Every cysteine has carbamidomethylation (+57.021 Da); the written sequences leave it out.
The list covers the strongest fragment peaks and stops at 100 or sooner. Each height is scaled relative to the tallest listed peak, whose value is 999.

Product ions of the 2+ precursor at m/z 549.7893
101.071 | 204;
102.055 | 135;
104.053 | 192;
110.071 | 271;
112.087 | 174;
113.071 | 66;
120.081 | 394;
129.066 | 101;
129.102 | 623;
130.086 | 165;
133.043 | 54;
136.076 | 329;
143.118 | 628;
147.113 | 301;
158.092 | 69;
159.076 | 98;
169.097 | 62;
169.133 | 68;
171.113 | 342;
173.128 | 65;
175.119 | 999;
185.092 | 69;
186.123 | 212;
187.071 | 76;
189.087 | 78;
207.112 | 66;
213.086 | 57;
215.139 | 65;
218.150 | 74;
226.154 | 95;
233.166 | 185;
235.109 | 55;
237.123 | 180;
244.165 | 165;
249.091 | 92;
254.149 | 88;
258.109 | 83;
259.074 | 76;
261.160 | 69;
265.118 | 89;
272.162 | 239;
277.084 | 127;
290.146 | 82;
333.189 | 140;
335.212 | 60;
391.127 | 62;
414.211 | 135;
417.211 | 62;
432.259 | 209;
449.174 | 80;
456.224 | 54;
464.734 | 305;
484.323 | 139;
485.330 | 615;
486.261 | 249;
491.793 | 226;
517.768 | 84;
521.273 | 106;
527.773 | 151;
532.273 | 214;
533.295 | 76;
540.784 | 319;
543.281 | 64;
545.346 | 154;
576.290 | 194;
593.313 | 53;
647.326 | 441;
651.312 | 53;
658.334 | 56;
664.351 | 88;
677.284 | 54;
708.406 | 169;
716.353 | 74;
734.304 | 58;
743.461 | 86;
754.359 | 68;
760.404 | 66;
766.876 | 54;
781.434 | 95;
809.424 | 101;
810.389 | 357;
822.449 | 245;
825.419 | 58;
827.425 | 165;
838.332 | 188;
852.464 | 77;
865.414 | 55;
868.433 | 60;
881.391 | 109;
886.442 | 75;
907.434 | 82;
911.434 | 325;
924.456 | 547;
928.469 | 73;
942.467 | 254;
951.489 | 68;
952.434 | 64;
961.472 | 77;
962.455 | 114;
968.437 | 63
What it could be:
1. GLTYAFRDR (almost certain)
Monoisotopic mass: 1097.5618 Da; Backbone bonds with an ion: 7 of 8; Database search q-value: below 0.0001
Fragment assignments:
Imm-R-NH3: 112.087
Imm-F: 120.081
Imm-Y: 136.076
a2: 143.118
y1-NH3: 158.092
b2: 171.113
y1: 175.119
internal YA-CO: 207.112
internal LT: 215.139
internal YA: 235.109
internal TY-CO: 237.123
a3: 244.165
b3-H2O: 254.149
internal TY: 265.118
b3: 272.162
y2: 290.146
y6²⁺: 414.211
b4-H2O: 417.211
y7-NH3²⁺: 456.224
y7²⁺: 464.734
y8²⁺: 521.273
p-H2O²⁺: 540.784
y4-NH3: 576.290
y4: 593.313
y5-NH3: 647.326
y5: 664.351
a7: 781.434
b7: 809.424
y6-NH3: 810.389
y6: 827.425
b8-NH3: 907.434
y7-NH3: 911.434
b8: 924.456
y7: 928.469

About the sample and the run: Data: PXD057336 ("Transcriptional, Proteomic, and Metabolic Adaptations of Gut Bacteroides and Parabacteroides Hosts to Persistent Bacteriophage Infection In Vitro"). The enzyme used for digestion was trypsin. MS instrument: Orbitrap Exploris 480 | fragmentation: HCD.